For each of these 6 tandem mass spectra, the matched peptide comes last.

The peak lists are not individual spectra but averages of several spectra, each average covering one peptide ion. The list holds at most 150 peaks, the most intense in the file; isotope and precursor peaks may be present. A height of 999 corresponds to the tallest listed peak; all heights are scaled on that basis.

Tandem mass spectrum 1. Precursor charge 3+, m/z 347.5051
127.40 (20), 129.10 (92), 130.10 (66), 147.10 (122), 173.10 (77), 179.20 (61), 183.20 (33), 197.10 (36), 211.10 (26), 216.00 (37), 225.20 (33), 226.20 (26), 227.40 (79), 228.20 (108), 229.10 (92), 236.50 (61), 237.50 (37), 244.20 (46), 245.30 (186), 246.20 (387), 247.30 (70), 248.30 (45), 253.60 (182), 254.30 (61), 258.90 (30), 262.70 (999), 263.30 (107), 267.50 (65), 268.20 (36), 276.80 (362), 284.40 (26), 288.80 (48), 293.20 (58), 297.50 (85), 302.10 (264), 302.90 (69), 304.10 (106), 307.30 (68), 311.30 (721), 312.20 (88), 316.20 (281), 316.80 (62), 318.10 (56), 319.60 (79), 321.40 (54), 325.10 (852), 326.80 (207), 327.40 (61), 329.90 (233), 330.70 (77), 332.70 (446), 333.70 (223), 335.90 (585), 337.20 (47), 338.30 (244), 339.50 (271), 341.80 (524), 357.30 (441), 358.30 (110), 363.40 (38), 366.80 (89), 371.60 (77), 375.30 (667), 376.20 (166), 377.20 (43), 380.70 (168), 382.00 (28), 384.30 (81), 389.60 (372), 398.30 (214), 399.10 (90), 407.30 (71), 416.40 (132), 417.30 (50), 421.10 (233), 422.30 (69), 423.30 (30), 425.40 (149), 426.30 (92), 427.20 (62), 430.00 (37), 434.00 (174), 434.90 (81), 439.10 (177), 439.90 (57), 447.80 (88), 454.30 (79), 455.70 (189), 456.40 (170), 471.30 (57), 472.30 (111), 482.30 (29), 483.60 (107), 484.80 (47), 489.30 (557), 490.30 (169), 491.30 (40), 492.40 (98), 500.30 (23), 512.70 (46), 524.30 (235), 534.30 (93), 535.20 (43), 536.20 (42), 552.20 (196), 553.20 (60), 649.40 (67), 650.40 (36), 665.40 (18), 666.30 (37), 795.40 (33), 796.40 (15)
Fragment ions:
147.10 → y1 +K
246.20 → y2 +V
375.30 → y3 +E
489.30 → y4 +N
245.30 → y4++
492.40 → y8++
173.10 → b2 +GD
439.10 → b4 +HE
552.20 → b5 +L
276.80 → b5++
666.30 → b6 +N
795.40 → b7 +E
398.30 → b7++
447.80 → b8++ +V
129.10 → y1-H2O
228.20 → y2-H2O
341.80 → p-H2O+++
376.20 → y3 isotope
490.30 → y4 isotope
553.20 → b5 isotope
796.40 → b7 isotope
Suggested sequence: GDHELNEVK - very high, 99%

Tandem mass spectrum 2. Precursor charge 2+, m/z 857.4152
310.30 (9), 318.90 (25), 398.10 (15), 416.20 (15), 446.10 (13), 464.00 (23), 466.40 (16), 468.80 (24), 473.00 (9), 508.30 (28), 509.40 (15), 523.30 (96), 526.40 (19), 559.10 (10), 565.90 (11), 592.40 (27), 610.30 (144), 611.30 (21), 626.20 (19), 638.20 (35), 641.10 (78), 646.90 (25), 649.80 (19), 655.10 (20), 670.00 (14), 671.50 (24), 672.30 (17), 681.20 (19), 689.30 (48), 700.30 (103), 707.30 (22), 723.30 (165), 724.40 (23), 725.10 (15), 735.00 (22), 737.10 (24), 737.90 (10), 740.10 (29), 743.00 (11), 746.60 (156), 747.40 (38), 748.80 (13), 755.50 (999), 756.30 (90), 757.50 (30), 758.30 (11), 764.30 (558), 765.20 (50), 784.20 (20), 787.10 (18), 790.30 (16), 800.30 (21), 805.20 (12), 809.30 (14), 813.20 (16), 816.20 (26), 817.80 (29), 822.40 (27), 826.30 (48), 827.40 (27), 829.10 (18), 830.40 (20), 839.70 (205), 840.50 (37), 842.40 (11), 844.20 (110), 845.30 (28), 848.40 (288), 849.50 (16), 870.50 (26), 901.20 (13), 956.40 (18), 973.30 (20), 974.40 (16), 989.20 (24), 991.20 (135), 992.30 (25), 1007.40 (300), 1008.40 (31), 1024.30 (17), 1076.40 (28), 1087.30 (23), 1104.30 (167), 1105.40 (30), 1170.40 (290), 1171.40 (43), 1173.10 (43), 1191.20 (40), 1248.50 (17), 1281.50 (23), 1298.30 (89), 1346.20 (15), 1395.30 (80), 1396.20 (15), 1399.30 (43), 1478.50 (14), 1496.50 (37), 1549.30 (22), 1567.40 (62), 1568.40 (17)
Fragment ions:
318.90 → y3 +TAK
523.30 → y5 +GF
610.30 → y6 +S
723.30 → y7 +L
1007.40 → y9 +HF
1170.40 → y10 +Y
1298.30 → y11 +Q
700.30 → y12++ +T
764.30 → y13++ +Q
707.30 → b6
844.20 → b7 +H
991.20 → b8 +F
1104.30 → b9 +L
1191.20 → b10 +S
1395.30 → b12 +GF
1496.50 → b13 +T
1567.40 → b14 +A
989.20 → y9-H2O
1281.50 → y11-NH3
755.50 → y13-H2O++
826.30 → b7-H2O
973.30 → b8-H2O
1087.30 → b9-NH3
816.20 → a7
1076.40 → a9
848.40 → p-H2O++
611.30 → y6 isotope
724.40 → y7 isotope
827.40 → b7-H2O isotope
845.30 → b7 isotope
974.40 → b8-H2O isotope
992.30 → b8 isotope
1008.40 → y9 isotope
1105.40 → b9 isotope
1171.40 → y10 isotope
1396.20 → b12 isotope
1568.40 → b14 isotope
Suggested sequence: ADQTQYHFLSGFTAK - very high, 99%

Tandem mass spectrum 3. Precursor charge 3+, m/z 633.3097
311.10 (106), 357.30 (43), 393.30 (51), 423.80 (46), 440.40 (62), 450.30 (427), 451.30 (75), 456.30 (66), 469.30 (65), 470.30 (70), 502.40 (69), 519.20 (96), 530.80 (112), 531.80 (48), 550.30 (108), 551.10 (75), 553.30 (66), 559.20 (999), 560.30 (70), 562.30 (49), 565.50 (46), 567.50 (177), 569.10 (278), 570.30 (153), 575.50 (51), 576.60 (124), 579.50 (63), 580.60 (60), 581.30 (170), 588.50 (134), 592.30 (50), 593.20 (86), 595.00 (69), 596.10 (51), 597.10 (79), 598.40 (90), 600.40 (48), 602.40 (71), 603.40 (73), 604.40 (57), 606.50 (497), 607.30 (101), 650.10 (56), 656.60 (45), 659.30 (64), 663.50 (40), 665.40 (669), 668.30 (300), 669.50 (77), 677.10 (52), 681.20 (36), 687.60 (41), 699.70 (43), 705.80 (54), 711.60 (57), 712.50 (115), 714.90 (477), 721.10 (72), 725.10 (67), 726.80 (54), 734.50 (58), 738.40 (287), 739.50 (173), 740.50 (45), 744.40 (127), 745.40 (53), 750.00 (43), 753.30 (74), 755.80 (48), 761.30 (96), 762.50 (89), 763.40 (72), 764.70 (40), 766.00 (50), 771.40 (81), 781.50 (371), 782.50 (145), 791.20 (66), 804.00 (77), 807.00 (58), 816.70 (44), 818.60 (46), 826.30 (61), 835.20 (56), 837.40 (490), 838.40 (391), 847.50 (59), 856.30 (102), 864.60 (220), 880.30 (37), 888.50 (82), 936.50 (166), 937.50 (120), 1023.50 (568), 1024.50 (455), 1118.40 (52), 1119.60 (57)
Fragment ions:
393.30 → y3 +AM[Oxidation]R
450.30 → y4 +G
581.30 → y5 +M
744.40 → y6 +Y
888.50 → y8 +GS
530.80 → y10++ +GD
559.20 → y11++ +G
665.40 → y13++ +VI
714.90 → y14++ +V
771.40 → y15++ +L
864.60 → y17++ +DA
357.30 → b4
470.30 → b5 +L
668.30 → b7 +VV
781.50 → b8 +I
550.30 → y11-H2O++
569.10 → b13-H2O++ or b6
451.30 → y4 isotope
745.40 → y6 isotope
782.50 → b8 isotope
Suggested sequence: GIDALVVIGGDGSYMGAM[Oxidation]R - very high, 98%

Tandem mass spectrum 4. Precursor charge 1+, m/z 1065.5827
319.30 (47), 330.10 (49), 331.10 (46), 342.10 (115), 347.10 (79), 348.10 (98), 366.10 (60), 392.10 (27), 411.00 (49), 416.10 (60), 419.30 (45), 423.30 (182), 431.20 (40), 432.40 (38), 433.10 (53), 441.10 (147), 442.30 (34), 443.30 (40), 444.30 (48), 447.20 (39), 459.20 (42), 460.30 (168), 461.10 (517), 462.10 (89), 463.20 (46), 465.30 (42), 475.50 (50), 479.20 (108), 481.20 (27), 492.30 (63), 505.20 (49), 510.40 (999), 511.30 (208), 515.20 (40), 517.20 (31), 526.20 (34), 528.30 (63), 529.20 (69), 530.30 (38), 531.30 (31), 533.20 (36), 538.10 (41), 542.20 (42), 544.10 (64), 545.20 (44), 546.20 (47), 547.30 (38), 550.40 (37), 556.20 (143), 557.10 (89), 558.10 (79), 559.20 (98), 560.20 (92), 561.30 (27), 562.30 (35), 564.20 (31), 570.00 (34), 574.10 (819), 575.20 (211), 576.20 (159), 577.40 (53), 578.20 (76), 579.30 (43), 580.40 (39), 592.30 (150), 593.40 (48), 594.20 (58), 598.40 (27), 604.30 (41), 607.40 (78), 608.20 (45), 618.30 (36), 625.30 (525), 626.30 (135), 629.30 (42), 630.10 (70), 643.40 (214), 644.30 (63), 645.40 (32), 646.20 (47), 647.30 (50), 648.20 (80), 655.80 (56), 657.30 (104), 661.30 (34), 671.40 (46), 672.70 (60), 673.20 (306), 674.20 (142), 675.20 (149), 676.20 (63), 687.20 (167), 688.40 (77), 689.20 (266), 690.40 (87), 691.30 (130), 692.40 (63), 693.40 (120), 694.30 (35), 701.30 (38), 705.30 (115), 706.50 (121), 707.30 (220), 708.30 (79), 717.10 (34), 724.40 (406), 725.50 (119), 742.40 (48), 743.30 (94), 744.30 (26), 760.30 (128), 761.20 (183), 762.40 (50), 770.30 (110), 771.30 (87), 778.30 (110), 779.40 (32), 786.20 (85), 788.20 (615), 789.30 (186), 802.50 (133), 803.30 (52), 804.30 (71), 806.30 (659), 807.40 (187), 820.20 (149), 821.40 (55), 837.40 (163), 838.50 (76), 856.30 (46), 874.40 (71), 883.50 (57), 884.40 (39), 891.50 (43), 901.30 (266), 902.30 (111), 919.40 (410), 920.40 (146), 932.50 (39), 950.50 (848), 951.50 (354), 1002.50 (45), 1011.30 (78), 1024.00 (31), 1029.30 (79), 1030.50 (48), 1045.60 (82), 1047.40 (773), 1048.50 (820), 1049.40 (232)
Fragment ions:
510.40 → y4
724.40 → y6 +VD
837.40 → y7 +I
950.50 → y8 +L
342.10 → b3 +DLI
556.20 → b5 +VD
643.40 → b6 +S
806.30 → b7 +Y
919.40 → b8 +I
788.20 → b7-H2O
778.30 → a7
423.30 → b4-H2O or y3
625.30 → y5 or b6-H2O
1047.40 → p-H2O
511.30 → y4 isotope
644.30 → b6 isotope
725.50 → y6 isotope
789.30 → b7-H2O isotope
807.40 → b7 isotope
838.50 → y7 isotope
920.40 → b8 isotope
951.50 → y8 isotope
Suggested sequence: DLIVDSYIK - very high, 99%

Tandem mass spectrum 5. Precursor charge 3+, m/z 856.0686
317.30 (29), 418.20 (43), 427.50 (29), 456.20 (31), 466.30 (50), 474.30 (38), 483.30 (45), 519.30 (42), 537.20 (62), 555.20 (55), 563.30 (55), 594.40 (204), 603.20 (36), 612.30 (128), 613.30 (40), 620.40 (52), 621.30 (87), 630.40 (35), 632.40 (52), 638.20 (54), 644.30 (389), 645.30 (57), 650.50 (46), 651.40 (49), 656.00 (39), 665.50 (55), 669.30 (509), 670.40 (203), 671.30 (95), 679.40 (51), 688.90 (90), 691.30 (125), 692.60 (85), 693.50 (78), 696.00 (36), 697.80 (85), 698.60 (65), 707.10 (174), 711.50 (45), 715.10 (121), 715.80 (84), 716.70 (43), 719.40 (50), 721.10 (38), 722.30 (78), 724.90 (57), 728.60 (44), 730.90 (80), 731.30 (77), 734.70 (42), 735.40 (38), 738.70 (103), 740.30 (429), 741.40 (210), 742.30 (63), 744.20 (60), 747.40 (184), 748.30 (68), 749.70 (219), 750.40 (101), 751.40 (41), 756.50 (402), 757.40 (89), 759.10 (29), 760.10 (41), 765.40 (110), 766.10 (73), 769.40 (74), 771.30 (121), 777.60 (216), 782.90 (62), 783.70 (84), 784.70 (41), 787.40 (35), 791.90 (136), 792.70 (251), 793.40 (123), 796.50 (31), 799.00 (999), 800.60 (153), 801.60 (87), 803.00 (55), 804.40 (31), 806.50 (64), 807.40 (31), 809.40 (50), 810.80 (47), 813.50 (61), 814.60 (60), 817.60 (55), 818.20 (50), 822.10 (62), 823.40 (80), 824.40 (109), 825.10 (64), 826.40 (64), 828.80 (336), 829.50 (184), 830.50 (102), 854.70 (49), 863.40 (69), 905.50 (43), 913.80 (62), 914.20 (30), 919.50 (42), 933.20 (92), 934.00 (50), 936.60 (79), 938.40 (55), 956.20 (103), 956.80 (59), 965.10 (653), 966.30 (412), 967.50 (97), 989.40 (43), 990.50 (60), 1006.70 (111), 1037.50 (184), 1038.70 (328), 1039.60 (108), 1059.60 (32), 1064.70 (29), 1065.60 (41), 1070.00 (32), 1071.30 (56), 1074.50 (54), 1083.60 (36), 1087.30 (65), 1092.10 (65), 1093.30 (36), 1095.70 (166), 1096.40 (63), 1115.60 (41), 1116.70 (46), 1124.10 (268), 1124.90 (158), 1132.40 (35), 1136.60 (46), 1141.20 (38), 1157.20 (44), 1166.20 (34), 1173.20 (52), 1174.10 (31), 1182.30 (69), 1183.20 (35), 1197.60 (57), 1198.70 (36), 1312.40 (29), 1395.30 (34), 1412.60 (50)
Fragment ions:
418.20 → y4
555.20 → y5 +H
612.30 → y6 +G
669.30 → y7 +G
740.30 → y8 +A
1037.50 → y11 +ALI
1136.60 → y12 +V
965.10 → y19++
1038.70 → y20++ +M[Oxidation]
692.60 → y20+++
1095.70 → y21++ +N
730.90 → y21+++
1124.10 → y22++ +G
749.70 → y22+++
799.00 → y23+++ +F
638.20 → b6
956.20 → b9 +GM[Oxidation]N
1071.30 → b10 +D
715.80 → b13++ +EET
765.40 → b14++ +V
800.60 → b15++ +A
1006.70 → b20++
722.30 → y8-H2O
756.50 → b14-H2O++
791.90 → b15-H2O++
613.30 → y6 isotope
670.40 → y7 isotope
741.40 → y8 isotope
Suggested sequence: ATFGNM[Oxidation]GM[Oxidation]NDEETVALIAGGHTLGK - very high, 99%

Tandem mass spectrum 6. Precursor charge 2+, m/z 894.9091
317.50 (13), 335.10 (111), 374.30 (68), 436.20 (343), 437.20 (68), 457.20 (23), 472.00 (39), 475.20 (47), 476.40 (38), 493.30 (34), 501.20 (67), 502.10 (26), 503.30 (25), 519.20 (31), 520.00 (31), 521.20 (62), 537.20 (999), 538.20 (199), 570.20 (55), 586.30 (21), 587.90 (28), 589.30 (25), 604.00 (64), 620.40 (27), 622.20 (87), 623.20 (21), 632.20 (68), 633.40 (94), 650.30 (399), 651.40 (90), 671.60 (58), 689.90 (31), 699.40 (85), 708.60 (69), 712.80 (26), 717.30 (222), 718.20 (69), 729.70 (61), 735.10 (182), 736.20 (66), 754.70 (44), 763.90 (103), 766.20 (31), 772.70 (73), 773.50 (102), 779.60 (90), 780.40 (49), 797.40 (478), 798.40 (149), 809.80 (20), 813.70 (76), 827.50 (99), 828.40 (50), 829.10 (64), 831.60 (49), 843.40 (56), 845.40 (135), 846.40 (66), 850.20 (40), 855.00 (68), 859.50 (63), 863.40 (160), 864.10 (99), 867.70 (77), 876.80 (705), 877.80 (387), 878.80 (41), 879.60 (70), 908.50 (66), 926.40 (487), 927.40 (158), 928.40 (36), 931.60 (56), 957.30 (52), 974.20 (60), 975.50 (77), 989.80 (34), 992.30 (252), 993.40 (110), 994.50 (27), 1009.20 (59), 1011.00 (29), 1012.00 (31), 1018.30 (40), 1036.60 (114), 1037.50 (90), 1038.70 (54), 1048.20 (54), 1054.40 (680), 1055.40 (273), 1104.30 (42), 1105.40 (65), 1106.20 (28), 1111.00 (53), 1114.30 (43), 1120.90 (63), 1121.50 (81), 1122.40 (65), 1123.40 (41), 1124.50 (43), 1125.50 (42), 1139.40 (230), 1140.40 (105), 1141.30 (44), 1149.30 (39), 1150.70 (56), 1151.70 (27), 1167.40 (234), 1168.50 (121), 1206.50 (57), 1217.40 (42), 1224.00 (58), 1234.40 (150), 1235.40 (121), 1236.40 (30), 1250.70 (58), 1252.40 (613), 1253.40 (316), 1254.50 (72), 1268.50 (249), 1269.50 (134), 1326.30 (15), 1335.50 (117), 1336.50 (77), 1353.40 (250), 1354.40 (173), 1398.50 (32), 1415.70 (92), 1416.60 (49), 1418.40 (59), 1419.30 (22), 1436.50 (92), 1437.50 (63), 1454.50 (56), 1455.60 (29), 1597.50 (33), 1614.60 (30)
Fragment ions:
335.10 → y2 +C[Carbamidomethyl]R
436.20 → y3 +T
537.20 → y4 +T
650.30 → y5 +L
797.40 → y6 +F
926.40 → y7 +E
1054.40 → y8 +Q
1167.40 → y9 +L
1268.50 → y10 +T
1415.70 → y11 +F
521.20 → b4
622.20 → b5 +T
735.10 → b6 +L
863.40 → b7 +Q
992.30 → b8 +E
1139.40 → b9 +F
1252.40 → b10 +L
1353.40 → b11 +T
1454.50 → b12 +T
1614.60 → b13 +C[Carbamidomethyl]
632.20 → y5-H2O
699.40 → y11-H2O++
763.90 → y12-H2O++
717.30 → b6-H2O
845.40 → b7-H2O
1121.50 → b9-H2O
1234.40 → b10-H2O
1335.50 → b11-H2O
1436.50 → b12-H2O
1597.50 → b13-NH3
437.20 → y3 isotope
538.20 → y4 isotope
623.20 → b5 isotope
651.40 → y5 isotope
718.20 → b6-H2O isotope
736.20 → b6 isotope
798.40 → y6 isotope
927.40 → y7 isotope
993.40 → b8 isotope
1055.40 → y8 isotope
1140.40 → b9 isotope
1168.50 → y9 isotope
1235.40 → b10-H2O isotope
1253.40 → b10 isotope
1269.50 → y10 isotope
1354.40 → b11 isotope
1416.60 → y11 isotope
1455.60 → b12 isotope
Suggested sequence: DEEFTLQEFLTTC[Carbamidomethyl]R - very high, 99%

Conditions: Derived from Escherichia coli. The spectra were recorded with CID fragmentation. Fragments were measured at unit resolution, so match them within 0.5 m/z.